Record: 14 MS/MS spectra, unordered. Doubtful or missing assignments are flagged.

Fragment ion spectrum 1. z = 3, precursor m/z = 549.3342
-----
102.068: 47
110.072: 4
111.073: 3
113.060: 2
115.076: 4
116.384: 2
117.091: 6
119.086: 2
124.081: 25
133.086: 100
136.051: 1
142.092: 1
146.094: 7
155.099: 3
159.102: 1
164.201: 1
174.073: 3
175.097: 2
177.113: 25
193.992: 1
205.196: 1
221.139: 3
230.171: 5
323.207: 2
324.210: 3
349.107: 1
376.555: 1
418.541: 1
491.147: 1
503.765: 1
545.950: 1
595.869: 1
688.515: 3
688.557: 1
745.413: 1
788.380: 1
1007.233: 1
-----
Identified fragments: nothing assigned
Proposed peptide: no peptide assigned

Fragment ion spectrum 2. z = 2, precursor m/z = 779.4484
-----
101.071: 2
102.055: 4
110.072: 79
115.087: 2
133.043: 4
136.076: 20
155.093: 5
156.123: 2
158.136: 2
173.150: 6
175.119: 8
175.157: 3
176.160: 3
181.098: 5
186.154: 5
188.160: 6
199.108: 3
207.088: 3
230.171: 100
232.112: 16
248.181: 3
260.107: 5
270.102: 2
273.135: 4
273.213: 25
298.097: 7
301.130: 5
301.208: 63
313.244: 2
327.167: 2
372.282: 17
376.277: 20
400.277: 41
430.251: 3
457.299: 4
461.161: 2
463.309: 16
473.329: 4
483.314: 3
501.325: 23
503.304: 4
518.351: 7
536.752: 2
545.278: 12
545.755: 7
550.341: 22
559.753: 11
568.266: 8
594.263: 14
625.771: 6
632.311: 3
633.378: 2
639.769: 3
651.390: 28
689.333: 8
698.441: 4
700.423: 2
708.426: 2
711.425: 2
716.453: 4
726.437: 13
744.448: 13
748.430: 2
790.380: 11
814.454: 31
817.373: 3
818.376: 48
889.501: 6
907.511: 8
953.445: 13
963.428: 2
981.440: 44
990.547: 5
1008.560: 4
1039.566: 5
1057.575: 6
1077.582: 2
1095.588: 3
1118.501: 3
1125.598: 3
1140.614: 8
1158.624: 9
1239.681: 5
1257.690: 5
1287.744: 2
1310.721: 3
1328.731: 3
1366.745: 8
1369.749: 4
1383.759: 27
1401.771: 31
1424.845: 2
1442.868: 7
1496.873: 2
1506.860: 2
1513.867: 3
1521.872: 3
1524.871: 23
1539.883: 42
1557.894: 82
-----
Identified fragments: nothing assigned
Proposed peptide: unassigned

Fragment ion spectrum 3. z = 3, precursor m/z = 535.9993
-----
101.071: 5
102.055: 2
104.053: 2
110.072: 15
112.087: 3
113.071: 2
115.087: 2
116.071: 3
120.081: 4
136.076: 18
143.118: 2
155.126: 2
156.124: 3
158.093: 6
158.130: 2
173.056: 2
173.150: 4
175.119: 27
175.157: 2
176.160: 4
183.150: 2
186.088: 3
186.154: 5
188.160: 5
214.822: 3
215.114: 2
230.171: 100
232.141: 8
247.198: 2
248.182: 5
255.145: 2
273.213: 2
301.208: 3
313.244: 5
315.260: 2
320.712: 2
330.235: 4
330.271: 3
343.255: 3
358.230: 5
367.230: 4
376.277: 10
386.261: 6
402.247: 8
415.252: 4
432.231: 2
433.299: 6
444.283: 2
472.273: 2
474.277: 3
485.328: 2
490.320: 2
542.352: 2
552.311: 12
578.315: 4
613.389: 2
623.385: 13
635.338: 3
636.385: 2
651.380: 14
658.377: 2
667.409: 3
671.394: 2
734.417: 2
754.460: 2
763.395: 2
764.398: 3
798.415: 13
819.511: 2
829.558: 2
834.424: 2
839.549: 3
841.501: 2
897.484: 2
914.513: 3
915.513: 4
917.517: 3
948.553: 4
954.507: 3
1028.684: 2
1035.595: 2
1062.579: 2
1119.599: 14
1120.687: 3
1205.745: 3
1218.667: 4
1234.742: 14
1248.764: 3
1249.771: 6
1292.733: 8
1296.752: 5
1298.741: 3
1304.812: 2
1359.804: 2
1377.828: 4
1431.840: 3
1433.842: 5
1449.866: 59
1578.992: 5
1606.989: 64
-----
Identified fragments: y1 at 175.119; y7 at 1028.684; y9 at 1248.764; b1 at 358.230; b2 at 415.252; b3 at 578.315; b4 at 635.338; b5 at 763.395; y1-NH3 at 158.093; a1 at 330.235; imm(Q) at 101.071; imm(R-NH3) at 112.087; imm(Y) at 136.076; intact tag at 230.171
Proposed peptide: [TMT6plex]-QGYGQIK[TMT6plex]VVR
Reliability: leaning, 70%

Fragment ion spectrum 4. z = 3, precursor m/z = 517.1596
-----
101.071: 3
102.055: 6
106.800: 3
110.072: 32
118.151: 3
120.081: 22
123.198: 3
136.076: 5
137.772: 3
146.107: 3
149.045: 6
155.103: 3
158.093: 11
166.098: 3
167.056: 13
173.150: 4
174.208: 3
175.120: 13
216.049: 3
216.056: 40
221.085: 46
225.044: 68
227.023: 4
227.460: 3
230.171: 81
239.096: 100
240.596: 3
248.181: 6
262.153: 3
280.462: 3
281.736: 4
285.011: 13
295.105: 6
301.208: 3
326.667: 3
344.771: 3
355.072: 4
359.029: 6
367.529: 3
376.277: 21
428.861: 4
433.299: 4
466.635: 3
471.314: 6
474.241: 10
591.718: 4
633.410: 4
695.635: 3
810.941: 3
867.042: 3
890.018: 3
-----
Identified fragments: nothing assigned
Proposed peptide: none found

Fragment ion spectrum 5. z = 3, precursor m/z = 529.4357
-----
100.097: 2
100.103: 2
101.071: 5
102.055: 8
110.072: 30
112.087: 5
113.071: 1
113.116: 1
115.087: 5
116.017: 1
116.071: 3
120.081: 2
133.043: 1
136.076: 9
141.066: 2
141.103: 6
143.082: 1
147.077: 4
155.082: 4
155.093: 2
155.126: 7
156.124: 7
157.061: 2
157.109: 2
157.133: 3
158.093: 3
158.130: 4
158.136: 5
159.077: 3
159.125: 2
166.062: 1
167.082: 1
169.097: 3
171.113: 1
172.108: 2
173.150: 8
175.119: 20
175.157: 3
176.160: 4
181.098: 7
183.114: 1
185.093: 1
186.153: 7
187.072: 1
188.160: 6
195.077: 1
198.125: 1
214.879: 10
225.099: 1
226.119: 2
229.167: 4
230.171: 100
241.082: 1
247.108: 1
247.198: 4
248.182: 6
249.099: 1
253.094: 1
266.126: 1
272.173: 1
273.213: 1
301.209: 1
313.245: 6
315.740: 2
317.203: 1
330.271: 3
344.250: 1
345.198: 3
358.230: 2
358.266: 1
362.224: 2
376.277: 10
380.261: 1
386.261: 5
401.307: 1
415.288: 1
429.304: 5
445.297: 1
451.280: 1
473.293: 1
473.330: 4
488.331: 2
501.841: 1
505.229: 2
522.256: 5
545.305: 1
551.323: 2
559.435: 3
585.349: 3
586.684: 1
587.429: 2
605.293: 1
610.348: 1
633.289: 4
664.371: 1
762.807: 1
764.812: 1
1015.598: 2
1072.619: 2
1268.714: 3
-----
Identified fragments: nothing assigned
Proposed peptide: not identified

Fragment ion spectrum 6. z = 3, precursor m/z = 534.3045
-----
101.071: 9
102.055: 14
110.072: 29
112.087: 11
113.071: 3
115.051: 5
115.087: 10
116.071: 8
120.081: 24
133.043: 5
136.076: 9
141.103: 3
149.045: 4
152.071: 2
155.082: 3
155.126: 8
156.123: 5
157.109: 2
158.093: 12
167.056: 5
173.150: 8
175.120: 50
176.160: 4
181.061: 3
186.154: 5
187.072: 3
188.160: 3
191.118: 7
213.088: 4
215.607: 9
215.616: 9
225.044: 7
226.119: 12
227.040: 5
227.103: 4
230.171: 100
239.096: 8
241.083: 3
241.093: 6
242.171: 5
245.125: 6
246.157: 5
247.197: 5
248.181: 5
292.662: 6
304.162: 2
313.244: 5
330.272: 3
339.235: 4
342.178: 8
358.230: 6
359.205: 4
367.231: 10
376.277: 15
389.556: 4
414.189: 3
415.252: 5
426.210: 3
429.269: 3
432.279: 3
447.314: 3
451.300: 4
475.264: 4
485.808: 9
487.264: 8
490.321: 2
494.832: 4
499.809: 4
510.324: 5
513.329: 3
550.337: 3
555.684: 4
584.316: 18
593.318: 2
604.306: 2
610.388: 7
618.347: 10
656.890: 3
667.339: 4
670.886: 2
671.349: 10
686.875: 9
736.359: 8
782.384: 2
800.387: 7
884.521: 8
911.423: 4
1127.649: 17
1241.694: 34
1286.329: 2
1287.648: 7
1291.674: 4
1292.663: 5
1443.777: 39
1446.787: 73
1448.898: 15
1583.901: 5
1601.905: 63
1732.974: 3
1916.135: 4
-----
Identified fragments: y1 at 175.120; y4 at 475.264; y5 at 604.306; b1 at 367.231; b3 at 884.521; y1-H2O at 157.109; y1-NH3 at 158.093; y2-NH3 at 245.125; a1 at 339.235; imm(E) at 102.055; imm(H) at 110.072; imm(R-NH3) at 112.087; imm(C(cam)) at 133.043; intact tag at 230.171
Proposed peptide: [TMT6plex]-HK[TMT6plex]C[Carbamidomethyl]IENVSR
Reliability: leaning, 75%

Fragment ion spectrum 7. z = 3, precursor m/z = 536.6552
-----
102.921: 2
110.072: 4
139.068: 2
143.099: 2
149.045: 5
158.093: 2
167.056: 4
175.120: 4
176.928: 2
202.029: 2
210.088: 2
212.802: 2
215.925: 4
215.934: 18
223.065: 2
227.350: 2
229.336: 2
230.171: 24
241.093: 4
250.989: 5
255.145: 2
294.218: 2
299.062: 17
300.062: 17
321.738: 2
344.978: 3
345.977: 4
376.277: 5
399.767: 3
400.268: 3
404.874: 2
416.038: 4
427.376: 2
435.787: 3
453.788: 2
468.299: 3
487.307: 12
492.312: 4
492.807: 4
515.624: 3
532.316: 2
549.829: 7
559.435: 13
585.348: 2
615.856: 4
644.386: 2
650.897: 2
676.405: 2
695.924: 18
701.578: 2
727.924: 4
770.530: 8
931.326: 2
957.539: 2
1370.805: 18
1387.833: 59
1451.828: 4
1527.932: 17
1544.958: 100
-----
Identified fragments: nothing assigned
Proposed peptide: unknown

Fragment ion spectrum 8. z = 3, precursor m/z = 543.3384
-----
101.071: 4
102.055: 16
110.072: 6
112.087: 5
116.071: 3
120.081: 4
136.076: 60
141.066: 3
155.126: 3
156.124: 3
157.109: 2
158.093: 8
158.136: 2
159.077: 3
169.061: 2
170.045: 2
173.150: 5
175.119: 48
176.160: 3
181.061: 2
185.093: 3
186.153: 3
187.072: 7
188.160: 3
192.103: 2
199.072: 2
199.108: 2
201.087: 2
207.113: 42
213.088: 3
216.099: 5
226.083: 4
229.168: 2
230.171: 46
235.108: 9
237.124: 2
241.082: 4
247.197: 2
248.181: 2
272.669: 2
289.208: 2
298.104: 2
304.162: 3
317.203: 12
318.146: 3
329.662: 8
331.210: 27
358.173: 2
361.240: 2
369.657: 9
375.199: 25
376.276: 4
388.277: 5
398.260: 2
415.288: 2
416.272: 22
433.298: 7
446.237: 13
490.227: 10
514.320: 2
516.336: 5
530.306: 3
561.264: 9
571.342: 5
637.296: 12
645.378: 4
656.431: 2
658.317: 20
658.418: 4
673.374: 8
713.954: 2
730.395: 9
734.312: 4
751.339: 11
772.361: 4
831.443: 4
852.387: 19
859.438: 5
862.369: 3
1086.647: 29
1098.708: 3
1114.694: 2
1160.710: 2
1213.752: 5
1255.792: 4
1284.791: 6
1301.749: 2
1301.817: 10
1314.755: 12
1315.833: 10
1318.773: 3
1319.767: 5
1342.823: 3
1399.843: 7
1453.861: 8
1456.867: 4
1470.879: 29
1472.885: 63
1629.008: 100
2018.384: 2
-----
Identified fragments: nothing assigned
Proposed peptide: no reliable match

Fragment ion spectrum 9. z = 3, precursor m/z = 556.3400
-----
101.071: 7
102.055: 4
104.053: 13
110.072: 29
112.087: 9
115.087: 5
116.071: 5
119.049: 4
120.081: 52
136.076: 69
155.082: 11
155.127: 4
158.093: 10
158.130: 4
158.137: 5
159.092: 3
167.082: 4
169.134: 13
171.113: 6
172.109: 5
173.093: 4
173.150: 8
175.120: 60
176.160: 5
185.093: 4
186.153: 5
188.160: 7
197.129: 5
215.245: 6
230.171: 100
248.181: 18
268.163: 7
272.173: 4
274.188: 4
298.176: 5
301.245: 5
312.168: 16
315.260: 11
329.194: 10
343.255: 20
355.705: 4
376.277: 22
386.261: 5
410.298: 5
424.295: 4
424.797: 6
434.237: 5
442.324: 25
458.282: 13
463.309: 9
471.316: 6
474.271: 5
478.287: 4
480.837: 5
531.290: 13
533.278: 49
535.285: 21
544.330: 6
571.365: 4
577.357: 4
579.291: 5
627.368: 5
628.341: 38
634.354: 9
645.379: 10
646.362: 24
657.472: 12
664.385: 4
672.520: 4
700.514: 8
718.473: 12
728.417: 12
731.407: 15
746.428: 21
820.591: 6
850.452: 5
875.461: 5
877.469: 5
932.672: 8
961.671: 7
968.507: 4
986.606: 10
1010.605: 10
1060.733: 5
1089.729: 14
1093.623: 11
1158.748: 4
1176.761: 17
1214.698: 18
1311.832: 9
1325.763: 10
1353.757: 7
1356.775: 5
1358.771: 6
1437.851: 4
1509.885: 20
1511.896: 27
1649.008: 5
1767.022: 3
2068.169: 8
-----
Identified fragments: y1 at 175.120; y3 at 329.194; y5 at 579.291; b1 at 343.255; b2 at 700.514; b3(2+) at 424.295; b4(2+) at 480.837; y1-NH3 at 158.093; y3-NH3 at 312.168; a1 at 315.260; a2 at 672.520; imm(Q) at 101.071; imm(R-NH3) at 112.087; imm(F) at 120.081; imm(Y) at 136.076; intact tag at 230.171
Proposed peptide: [TMT6plex]-IK[TMT6plex]FLQSYPGR
Reliability: leaning, 80%

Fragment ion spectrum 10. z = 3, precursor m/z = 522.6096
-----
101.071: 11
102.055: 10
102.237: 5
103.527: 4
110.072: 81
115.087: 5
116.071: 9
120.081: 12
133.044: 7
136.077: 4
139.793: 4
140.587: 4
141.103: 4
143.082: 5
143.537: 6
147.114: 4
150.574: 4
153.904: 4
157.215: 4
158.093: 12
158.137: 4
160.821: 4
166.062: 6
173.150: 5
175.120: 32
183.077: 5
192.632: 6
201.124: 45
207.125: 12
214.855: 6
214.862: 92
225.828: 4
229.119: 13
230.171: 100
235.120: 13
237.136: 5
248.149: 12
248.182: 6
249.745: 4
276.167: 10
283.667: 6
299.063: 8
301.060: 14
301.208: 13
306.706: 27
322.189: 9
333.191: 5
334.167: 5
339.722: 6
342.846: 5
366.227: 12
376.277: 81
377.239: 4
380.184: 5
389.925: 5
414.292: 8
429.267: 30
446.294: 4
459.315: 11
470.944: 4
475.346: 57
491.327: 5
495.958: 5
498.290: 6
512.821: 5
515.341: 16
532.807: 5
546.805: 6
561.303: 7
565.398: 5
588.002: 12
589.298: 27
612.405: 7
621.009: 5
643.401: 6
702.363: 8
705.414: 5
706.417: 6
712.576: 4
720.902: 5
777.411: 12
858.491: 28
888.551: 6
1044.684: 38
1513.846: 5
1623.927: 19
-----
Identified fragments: nothing assigned
Proposed peptide: unassigned

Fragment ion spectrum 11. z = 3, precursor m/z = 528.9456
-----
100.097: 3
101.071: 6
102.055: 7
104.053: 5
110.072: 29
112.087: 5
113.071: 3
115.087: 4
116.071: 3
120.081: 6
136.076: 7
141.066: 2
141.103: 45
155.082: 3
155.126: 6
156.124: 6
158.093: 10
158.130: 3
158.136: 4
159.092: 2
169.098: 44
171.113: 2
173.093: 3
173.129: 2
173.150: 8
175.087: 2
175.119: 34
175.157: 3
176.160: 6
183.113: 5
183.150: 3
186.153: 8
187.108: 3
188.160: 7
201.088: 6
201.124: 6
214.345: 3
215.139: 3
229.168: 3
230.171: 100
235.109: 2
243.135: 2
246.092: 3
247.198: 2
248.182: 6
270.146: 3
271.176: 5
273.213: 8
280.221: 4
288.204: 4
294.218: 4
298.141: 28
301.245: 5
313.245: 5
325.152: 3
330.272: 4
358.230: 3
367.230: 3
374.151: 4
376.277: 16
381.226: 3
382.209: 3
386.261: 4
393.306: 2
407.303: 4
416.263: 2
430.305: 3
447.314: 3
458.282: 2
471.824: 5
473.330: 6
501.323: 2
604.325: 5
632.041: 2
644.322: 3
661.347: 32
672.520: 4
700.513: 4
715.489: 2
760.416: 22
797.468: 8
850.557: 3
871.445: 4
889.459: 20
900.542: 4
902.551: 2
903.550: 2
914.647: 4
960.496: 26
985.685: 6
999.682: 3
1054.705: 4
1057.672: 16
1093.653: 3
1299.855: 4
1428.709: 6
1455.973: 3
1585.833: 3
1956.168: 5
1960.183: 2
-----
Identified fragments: nothing assigned
Proposed peptide: none found

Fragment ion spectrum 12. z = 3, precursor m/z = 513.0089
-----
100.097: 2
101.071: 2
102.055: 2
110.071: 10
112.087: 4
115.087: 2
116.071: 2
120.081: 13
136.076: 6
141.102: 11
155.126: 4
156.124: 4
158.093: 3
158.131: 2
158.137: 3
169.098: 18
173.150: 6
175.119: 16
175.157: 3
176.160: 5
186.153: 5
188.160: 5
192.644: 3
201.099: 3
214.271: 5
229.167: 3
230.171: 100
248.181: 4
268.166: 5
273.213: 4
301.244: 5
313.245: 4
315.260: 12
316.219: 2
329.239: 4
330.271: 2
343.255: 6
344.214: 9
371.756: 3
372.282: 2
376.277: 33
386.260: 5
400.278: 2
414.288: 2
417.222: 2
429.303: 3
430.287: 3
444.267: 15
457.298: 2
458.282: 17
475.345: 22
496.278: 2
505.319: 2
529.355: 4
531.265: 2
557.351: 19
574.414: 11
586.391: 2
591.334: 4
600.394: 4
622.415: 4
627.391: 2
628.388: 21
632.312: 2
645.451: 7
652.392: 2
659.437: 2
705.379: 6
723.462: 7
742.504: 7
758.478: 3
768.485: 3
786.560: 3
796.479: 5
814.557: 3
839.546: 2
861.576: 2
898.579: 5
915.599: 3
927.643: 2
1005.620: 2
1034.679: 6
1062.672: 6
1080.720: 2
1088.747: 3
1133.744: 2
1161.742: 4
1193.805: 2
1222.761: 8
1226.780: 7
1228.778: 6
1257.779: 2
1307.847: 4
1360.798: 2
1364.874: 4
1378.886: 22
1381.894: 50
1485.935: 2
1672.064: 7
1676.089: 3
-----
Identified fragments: y1 at 376.277; y2 at 475.345; y3 at 622.415; y4 at 723.462; y5 at 1080.720; y6 at 1193.805; b1 at 344.214; b2 at 457.298; b3 at 814.557; b4 at 915.599; b5 at 1062.672; b6 at 1161.742; b4-NH3 at 898.579; a1 at 316.219; a2 at 429.303; a3 at 786.560; a5 at 1034.679; a6 at 1133.744; imm(F) at 120.081; intact tag at 230.171
Proposed peptide: [TMT6plex]-NLK[TMT6plex]TFVK[TMT6plex]
Reliability: fairly confident, 90%
Error: +2.7 ppm | Residues whose order the peaks leave open: none

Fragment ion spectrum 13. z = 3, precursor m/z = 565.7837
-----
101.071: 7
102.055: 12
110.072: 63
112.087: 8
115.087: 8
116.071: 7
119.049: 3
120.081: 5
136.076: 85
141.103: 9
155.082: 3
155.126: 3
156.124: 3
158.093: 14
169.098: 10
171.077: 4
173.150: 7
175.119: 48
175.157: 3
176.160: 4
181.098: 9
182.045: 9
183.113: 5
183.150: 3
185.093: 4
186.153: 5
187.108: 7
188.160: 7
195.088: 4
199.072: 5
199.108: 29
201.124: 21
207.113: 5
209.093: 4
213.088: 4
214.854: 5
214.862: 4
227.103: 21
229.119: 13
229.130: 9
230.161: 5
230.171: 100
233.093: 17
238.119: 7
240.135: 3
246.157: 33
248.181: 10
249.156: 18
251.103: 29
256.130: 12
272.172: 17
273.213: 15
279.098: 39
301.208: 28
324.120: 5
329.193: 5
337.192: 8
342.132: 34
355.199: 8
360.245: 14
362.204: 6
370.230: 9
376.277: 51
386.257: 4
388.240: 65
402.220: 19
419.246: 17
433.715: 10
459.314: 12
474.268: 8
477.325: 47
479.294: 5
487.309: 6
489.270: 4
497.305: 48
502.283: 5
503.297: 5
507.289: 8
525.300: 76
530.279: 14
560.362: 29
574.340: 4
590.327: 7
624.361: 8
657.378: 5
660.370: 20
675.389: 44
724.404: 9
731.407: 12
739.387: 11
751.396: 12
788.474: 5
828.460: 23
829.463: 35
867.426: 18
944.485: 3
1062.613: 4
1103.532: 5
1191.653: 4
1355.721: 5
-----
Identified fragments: nothing assigned
Proposed peptide: unknown

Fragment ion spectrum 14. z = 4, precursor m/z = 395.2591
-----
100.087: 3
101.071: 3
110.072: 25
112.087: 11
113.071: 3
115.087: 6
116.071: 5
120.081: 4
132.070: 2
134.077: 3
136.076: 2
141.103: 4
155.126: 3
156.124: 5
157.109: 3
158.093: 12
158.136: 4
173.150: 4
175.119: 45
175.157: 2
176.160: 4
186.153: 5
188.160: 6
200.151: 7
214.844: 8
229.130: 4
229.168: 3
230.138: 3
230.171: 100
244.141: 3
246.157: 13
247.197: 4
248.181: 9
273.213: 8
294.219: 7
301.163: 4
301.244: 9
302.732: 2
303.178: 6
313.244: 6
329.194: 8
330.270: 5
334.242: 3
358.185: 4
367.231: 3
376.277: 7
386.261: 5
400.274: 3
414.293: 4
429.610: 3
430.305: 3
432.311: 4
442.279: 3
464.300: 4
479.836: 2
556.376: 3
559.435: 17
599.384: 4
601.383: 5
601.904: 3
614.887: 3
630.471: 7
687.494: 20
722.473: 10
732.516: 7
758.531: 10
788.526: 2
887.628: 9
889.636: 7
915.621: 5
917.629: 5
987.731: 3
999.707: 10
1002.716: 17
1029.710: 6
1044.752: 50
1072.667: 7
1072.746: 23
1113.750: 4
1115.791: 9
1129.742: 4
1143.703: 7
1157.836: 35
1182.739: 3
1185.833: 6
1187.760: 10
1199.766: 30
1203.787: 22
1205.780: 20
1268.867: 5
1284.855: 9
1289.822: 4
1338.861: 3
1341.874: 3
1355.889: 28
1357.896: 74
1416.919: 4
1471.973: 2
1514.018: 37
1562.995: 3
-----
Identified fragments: y1 at 175.119; y2 at 246.157; b1(2+) at 294.219; b3 at 1072.746; b4 at 1185.833; y1-H2O at 157.109; y1-NH3 at 158.093; y2-NH3 at 229.130; y3-CH4SO at 329.194; y4-CH4SO at 442.279; b5-CH4SO at 1268.867; a1 at 559.435; a2 at 687.494; a3 at 1044.752; a4 at 1157.836; imm(Q) at 101.071; imm(R-NH3) at 112.087; intact tag at 230.171
Proposed peptide: [TMT6plex]-K[TMT6plex]QK[TMT6plex]LM[Oxidation]AR
Reliability: leaning, 80%

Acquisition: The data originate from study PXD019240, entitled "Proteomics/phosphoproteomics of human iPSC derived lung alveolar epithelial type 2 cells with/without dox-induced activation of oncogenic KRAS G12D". The sample was sourced from Homo sapiens. The protease used was trypsin. Instrument = Q Exactive HF-X. Processing: isotope clusters collapsed and converted to charge 1; other peaks left as measured.